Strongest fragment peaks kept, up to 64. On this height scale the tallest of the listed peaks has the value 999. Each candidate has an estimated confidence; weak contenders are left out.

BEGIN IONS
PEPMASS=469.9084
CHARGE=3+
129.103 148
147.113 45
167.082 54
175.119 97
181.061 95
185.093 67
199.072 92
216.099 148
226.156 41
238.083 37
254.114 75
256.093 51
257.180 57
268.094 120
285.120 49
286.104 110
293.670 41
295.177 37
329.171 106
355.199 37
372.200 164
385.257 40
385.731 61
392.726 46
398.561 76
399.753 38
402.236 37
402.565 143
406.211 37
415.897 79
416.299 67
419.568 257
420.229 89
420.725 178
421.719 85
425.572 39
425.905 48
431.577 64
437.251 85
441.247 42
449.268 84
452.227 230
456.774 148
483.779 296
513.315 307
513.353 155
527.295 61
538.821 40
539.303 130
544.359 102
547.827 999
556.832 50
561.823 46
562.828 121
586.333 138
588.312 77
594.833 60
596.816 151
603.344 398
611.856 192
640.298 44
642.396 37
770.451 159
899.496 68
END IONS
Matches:
1. SQS[+79.9663]LNREPLRK (very strong)
Formula: C55H99N20O21P | Precursor mass error: +0.2 ppm | Share of listed intensity explained: 37% | Residues whose order the peaks leave open: S1-Q2, L9-R10
Annotation: 147.113 (y1), 416.299 (y3), 513.353 (y4), 257.180 (y4++), 642.396 (y5), 399.753 (y6++), 456.774 (y7++), 513.315 (y8++), 596.816 (y9++), 216.099 (b2), 129.103 (y1-H2O), 547.827 (y9-H3PO4++), 611.856 (y10-H3PO4++), 199.072 (b2-NH3), 285.120 (b3-H3PO4), 437.251 (precursor-H3PO4+++)

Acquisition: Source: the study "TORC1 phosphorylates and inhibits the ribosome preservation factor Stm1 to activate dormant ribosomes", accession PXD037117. Species listed for the study: Saccharomyces cerevisiae and Homo sapiens. Experimental condition: extract: phosphopeptides (Fe(III)-IMAC enrichment). MS/MS acquired on Orbitrap Fusion Lumos.